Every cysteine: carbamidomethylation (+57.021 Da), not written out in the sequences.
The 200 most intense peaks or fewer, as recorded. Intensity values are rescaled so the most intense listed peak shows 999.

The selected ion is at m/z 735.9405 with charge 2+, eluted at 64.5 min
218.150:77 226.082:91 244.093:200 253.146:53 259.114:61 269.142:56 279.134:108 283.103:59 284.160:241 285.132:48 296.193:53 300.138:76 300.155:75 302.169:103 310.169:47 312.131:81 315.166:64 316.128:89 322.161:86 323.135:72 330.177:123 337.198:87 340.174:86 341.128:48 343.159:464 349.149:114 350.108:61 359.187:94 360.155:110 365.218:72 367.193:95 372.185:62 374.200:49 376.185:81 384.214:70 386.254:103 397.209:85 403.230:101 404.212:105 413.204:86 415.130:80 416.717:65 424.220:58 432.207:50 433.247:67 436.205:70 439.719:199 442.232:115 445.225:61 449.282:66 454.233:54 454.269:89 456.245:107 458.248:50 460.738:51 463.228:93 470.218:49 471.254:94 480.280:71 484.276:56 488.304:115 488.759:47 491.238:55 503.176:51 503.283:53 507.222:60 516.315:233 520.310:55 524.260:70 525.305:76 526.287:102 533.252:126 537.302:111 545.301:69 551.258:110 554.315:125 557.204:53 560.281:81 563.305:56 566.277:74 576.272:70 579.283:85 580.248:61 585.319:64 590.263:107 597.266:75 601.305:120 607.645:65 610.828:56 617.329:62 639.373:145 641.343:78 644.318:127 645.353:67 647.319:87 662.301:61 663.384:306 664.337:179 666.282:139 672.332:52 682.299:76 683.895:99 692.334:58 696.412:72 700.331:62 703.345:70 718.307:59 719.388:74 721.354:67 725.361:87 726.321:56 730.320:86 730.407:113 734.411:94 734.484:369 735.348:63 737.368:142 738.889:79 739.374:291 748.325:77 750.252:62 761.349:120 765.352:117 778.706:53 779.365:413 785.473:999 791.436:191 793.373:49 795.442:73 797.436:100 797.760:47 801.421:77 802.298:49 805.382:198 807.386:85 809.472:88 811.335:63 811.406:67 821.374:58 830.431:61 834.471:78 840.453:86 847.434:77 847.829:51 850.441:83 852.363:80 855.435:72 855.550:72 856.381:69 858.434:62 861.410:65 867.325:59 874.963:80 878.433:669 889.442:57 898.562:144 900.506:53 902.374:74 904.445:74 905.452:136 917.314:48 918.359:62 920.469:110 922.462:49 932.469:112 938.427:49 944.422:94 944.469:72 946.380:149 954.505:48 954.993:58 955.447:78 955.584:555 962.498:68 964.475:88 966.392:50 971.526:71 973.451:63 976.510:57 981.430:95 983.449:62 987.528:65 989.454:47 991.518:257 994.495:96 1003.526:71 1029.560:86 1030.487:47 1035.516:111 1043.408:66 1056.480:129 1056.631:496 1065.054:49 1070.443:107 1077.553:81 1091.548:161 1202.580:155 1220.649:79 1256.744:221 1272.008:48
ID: LTSLTGLPLSDLLK, probability 0.99
Chemical formula: C67H119N15O21
Error: -2.8 ppm
Bonds covered: 7 of 13
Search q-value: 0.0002
Ions assigned: 284.160 = b3-H2O, 302.169 = b3, 413.204 = int. PLSD, 488.304 = y4, 520.310 = y10-NH3++, 526.287 = int. PLSDL, 639.373 = int. PLSDLL, 785.473 = y7, 898.562 = y8, 955.584 = y9, 1056.631 = y10, 1256.744 = y12

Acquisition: Taxon: Arabidopsis thaliana. Conditions of this sample: extract: IgG bead affinity purification, in-gel tryptic digest. Proteolytic enzyme: trypsin. Spectrometer: maXis.